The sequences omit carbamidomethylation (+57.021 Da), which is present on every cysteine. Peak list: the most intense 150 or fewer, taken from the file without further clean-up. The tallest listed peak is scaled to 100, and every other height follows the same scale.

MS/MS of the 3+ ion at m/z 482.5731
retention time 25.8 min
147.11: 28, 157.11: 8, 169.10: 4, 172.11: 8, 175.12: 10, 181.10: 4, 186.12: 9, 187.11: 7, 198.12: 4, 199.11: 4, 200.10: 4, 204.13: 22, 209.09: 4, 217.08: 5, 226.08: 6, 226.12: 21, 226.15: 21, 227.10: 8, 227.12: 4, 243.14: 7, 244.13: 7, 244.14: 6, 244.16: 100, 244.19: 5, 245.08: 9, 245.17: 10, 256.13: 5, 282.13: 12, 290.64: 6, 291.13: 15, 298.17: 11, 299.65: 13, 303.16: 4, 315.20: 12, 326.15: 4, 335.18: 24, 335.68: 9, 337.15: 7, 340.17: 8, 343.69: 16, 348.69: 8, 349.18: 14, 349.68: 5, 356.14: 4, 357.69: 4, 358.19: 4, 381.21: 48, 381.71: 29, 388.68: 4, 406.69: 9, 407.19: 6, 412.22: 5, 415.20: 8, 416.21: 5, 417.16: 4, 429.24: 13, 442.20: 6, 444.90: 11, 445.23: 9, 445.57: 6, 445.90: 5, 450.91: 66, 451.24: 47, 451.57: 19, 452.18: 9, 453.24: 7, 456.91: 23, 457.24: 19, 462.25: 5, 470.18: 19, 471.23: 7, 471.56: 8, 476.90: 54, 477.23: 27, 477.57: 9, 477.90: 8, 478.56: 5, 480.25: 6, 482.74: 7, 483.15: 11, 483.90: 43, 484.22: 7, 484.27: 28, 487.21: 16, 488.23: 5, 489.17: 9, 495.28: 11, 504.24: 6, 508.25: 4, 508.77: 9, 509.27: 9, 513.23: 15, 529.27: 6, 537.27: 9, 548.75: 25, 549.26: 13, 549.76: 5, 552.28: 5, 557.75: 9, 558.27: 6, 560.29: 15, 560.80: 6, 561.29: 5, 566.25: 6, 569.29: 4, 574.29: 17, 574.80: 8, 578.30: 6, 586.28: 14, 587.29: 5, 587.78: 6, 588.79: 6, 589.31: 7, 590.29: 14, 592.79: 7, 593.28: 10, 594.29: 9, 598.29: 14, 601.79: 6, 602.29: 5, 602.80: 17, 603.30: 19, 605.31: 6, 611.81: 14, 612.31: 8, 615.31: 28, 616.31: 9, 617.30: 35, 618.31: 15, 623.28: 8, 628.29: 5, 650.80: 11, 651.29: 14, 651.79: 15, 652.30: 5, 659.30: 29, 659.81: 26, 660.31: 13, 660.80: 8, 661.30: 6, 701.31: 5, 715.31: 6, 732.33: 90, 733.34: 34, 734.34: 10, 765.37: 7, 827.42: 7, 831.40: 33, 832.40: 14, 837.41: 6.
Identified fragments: y2 at 244.16, y7 at 732.33, precursor-NH3³⁺ at 476.90, y6 at 617.30, y7 M+1 at 733.34, y8 at 831.40, y12²⁺ at 659.30, b5 at 615.31, y1 at 147.11, precursor-NH3³⁺ M+1 at 477.23, y12²⁺ M+1 at 659.81, y2-H2O at 226.15, b2-H2O at 226.12, b4-NH3 at 470.18, b4 at 487.21, y6 M+1 at 618.31, y12-NH3²⁺ M+2 at 651.79, y8 M+1 at 832.40, y12-NH3²⁺ M+1 at 651.29, b6-NH3²⁺ at 349.18, y4 at 429.24, y12²⁺ M+2 at 660.31, b5-NH3²⁺ at 299.65, y3 at 315.20, y12-NH3²⁺ at 650.80, y3-NH3 at 298.17, y7 M+2 at 734.34, y11-NH3²⁺ at 593.28, y2 M+1 at 245.17, internal-DE at 245.08, precursor-NH3³⁺ M+2 at 477.57, b7-NH3²⁺ at 406.69, y10²⁺ at 537.27, b5 M+1 at 616.31, b6-H2O²⁺ at 348.69, precursor-NH3³⁺ M+3 at 477.90, b7²⁺ at 415.20, b2-NH3 at 227.10, y11-H2O²⁺ at 592.79, b2 at 244.13, internal-NK at 243.14, b10²⁺ at 566.25, b7-NH3²⁺ M+1 at 407.19, y7-NH3 at 715.31, y11²⁺ at 601.79, y9²⁺ at 480.25, y11²⁺ M+1 at 602.29, internal-DE-CO at 217.08, y4-NH3 at 412.22, internal-AP at 169.10, b3-NH3 at 356.14, b6²⁺ at 357.69, b6²⁺ M+1 at 358.19, b2-H2O M+1 at 227.12
Candidate peptides:
1) KDENKVDGMNAPK, probability 0.99
Modified residues: none
Calculated monoisotopic mass: 1444.6980 Da
Observed mass: 1444.697 Da

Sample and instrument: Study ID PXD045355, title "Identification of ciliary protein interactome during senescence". The biological material was derived from Homo sapiens. Proximity biotinylation (FBF1-BirA or CENEXIN1-APEX2), streptavidin pull-down; BirA samples by SDS-PAGE whole-lane in-gel trypsin digestion, APEX2 samples by on-bead digestion; label-free LC-MS/MS on Q Exactive. Sample conditions: strain: RPTEC/TERT1; material: renal proximal tubular epithelial cells; genotype: APEX2 only; extract: streptavidin enrichment of biotinylated proteins. Protease: trypsin. Instrument for these spectra: Q Exactive.